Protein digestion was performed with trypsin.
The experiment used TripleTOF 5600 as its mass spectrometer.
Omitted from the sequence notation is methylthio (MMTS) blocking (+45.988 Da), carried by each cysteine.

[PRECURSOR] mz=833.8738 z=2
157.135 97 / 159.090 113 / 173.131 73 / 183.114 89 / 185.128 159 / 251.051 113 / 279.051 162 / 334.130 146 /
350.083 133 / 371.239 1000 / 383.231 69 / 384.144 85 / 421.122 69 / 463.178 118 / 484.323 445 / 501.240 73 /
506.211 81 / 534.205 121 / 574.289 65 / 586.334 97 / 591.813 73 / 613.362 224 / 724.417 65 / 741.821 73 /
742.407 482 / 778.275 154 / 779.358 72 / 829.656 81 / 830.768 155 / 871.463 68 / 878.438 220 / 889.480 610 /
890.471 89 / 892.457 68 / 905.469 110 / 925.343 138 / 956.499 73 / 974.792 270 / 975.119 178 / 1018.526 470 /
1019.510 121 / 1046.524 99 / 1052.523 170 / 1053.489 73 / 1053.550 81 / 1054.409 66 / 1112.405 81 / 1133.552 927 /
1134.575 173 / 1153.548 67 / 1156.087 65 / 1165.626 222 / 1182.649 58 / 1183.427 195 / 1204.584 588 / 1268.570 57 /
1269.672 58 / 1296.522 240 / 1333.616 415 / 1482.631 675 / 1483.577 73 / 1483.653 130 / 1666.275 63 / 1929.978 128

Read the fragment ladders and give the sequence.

Precursor m/z 833.8738 at 2+ works out to 1665.733 Da neutral mass.

y series, read from the C-terminus, beginning at water plus a proton (19.018):
y? 371.239: +352.221 = a gap of unknown composition
y? 484.323: +113.084 = L/I
y? 613.362: +129.039 = E
y? 742.407: +129.045 = E
y? 889.480: +147.073 = F
y? 1018.526: +129.046 = E
y? 1133.552: +115.026 = D
y? 1204.584: +71.032 = A
y? 1333.616: +129.032 = E
y? 1482.631: +149.015 = C(+45.99)
From the end of the y ladder to the whole peptide (MH+): 184.11 = a gap consistent with A + L/I

b ions: N-terminus first, starting mass one proton (1.007):
b2 185.128: +184.121 = a gap consistent with A + L/I
b3 334.130: +149.002 = C(+45.99)
b4 463.178: +129.048 = E
b5 534.205: +71.027 = A
b7 778.275: +244.070 = a gap consistent with D + E, or M(+15.99) + P
b8 925.343: +147.068 = F
b10 1183.427: +258.084 = a gap consistent with E + E
b11 1296.522: +113.095 = L/I
MH+ less water exceeds the last b ion by 352.21, corresponding to a gap of unknown composition

Together the steps give <184.121>CEADEFEEL<352.221>, with each open stretch written as its mass. L = Leu or Ile.

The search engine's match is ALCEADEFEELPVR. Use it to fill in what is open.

Gap 184.121 -> AL (184.121)
Gap 352.221 -> PVR (352.222)
Its calculated mass is 1665.738 Da, and the precursor gives 1665.733.

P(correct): 99%
Fragment annotation: 371.239 is y(3); 1133.552 is y(9); 1482.631 is y(12); 889.480 is y(7); 1204.584 is y(10); 742.407 is y(6); 1018.526 is y(8); 484.323 is y(4); 1333.616 is y(11); 1296.522 is b(11); 613.362 is y(5); 1183.427 is b(10); 279.051 is internal CE; 185.128 is b(2); 778.275 is b(7); 334.130 is b(3); 925.343 is b(8); 350.083 is internal CEA; 1483.653 is y(12) 13C; 534.205 is b(5); 463.178 is b(4); 251.051 is internal CE-CO; 157.135 is a(2); 890.471 is y(7) 13C; 506.211 is a(5); 501.240 is y(8)-NH3++; 741.821 is y(12)++; 871.463 is y(7)-H2O; 1054.409 is b(9)